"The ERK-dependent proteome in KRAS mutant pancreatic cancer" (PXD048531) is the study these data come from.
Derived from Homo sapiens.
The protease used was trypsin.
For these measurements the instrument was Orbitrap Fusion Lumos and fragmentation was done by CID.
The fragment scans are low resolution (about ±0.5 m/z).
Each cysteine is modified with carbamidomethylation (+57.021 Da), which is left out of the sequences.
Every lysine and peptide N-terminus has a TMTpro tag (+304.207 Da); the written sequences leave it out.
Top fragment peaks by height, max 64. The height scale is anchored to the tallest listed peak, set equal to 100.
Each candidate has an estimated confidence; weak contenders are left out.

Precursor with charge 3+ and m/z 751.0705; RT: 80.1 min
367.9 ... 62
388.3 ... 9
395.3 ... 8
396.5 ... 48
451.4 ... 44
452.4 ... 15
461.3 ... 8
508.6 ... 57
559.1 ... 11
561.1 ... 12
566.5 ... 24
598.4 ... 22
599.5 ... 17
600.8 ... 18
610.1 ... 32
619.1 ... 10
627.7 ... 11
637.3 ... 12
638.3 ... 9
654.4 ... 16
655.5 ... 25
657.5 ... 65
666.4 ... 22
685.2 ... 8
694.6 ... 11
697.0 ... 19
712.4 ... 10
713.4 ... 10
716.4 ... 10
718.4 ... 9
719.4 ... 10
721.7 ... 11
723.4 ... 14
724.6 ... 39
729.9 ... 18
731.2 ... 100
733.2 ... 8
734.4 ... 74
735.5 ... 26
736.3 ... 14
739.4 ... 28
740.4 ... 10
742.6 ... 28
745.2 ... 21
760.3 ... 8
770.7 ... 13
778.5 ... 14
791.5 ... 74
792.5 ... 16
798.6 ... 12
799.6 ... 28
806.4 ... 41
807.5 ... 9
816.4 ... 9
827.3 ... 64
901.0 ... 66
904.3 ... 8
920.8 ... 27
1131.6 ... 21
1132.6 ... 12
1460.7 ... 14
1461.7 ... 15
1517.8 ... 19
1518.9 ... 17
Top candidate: VDTN[+0.9840]APDLSLEGPEGK (prob. 95%)
Mods: deamidation on N4 | Share of listed intensity explained: 60% | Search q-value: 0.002 | From protein: Neuroblast differentiation-associated protein AHNAK (AHNAK, Q09666) | Position in protein: 1034-1049 | Neutral mass: 2250.190 Da | Order taken from the database: V1-T3, N4-A5, P6-L8, L10-E11
Ion assignments: 367.9 y4^2, 396.5 y5^2, 451.4 y1, 452.4 y1 isotope, 508.6 y2, 561.1 y8^2, 566.5 b8^2, 610.1 b9^2, 637.3 y3, 657.5 b10-18^2, 716.4 y4-18, 718.4 b4-17, 723.4 y11^2, 731.2 b11^2, 734.4 y4, 745.2 precursor-18^3, 791.5 y5, 792.5 y5 isotope, 806.4 b5, 807.5 b5 isotope, 816.4 y13^2, 901.0 b15^2, 1131.6 b8, 1132.6 b8 isotope, 1460.7 b11, 1461.7 b11 isotope, 1517.8 b12, 1518.9 b12 isotope